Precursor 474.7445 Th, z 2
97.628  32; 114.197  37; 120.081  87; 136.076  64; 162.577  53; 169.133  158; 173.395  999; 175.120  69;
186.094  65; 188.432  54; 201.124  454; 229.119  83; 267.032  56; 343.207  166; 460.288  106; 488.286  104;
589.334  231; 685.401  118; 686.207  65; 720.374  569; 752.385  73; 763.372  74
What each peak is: 175.120 [y1] | 201.124 [a2] | 229.119 [b2] | 460.288 [y4] | 589.334 [y5] | 720.374 [y6]
Likeliest peptide: DIMELATR, very strong, 98%
Molecular formula: C39H69N11O14S; Bonds covered: 4 of 7; Observed mass: 947.474 Da

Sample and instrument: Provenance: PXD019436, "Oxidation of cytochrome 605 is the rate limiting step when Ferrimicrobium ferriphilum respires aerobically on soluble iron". Sample species: Ferrimicrobium acidiphilum DSM 19497. The digesting enzyme was trypsin. Data were collected with HCD fragmentation on Orbitrap Fusion.